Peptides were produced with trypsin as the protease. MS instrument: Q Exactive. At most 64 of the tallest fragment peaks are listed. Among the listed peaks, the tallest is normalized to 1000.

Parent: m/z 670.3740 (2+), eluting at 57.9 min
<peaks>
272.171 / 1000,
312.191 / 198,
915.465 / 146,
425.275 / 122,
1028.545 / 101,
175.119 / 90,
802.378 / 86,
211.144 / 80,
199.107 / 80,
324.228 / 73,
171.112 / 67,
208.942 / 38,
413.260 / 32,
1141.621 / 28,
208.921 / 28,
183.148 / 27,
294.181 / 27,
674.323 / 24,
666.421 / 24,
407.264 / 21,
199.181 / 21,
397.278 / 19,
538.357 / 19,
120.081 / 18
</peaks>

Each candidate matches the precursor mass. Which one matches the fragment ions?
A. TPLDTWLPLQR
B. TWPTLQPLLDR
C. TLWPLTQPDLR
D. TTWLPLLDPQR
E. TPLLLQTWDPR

Choice E (TPLLLQTWDPR).

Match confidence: secure
Identified fragments:
a2+ 171.112
y1+ 175.119
int(PL-CO) 183.148
b2+ 199.107
int(PL) 211.144
y2+ 272.171
b3-H2O+ 294.181
b3+ 312.191
int(PLL) 324.228
a4+ 397.278
b4-H2O+ 407.264
b4+ 425.275
b5+ 538.357
b6+ 666.421
y5+ 674.323
y6+ 802.378
y7+ 915.465
y8+ 1028.545
y9+ 1141.621